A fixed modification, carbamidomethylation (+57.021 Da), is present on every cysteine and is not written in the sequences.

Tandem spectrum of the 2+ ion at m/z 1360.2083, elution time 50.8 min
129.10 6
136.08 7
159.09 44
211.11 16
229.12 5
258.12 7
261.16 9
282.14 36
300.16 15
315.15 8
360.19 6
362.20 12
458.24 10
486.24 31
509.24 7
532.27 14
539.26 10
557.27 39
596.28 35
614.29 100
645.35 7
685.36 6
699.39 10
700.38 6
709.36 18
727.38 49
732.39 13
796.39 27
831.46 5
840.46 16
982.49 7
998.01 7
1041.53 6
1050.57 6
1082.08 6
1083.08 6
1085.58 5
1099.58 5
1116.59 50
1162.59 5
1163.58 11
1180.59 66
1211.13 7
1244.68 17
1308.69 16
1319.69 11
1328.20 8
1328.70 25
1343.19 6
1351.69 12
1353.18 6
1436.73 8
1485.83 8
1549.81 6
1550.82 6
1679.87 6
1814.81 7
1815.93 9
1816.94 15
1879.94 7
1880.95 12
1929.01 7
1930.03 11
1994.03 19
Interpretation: (+42.01)-VSAWAGIINSELQKPTSVSLSM(+15.99)TNK
Conf.: fairly high
Other possibilities: nothing close
Chemical formula: C118H195N31O40S
Backbone bonds with an ion: 16 of 24
Neutral mass: 2718.402 Da
Order taken from the database: V1-S2, N9-S10, E11-L12, P15-T16, S17-V18, S19-S21, N24-K25
Peaks accounted for:
614.29  b6
1180.59  y11
1116.59  y11-CH4SO
727.38  b7
159.09  imm(W)
557.27  b5
282.14  b3-H2O
486.24  b4
796.39  y7
1994.03  b19-NH3
1244.68  y12-CH4SO
840.46  b8
1308.69  y12
211.11  b2-H2O
300.16  b3
532.27  y5-CH4SO
732.39  y7-CH4SO
362.20  y3
1880.95  y17 isotope
1351.69  prec-NH3²⁺
458.24  a4
539.26  b5-H2O
699.39  a7
261.16  y2
1485.83  y14-CH4SO
315.15  int(WAG)
1436.73  y13
1328.20  prec-CH4SO²⁺
258.12  int(AW)
982.49  y9
1879.94  y17
509.24  y4
645.35  y6-CH4SO
1041.53  b10
129.10  y1-H2O
1082.08  y20²⁺
229.12  b2
831.46  y8-CH4SO

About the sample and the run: Sample from Prevotella intermedia ATCC 25611 = DSM 20706. Sample details: strain: ATCC 25611. The proteins underwent trypsin digestion. These spectra were measured on Orbitrap Fusion Lumos.